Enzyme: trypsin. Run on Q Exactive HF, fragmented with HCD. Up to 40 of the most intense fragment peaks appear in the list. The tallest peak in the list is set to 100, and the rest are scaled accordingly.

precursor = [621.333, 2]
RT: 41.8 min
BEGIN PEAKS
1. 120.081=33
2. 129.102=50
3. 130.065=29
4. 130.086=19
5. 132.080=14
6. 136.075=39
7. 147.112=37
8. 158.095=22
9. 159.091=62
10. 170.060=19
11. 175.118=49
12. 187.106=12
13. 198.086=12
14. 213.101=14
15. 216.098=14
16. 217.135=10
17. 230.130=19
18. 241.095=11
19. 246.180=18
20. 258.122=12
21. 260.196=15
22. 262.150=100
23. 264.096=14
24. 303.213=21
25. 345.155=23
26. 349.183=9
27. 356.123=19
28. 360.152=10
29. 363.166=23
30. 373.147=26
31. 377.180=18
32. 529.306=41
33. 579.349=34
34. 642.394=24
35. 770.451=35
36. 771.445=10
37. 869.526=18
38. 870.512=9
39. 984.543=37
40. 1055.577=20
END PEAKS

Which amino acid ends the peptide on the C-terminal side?
Residue: arginine (R).

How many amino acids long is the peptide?
10 residues.

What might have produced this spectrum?
WADVQLPEKR (prob. 99%)

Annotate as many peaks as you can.
y_1-NH3: 158.095
imm(W): 159.091
y_1: 175.118
a_2: 230.130
b_2: 258.122
y_2: 303.213
a_3: 345.155
b_3: 373.147
y_4: 529.306
y_5: 642.394
y_6: 770.451
y_7: 869.526
y_8: 984.543
y_9: 1055.577

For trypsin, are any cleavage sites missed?
The sequence shows 1: after K9.

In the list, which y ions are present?
y1, y2, y4, y5, y6, y7, y8 and y9.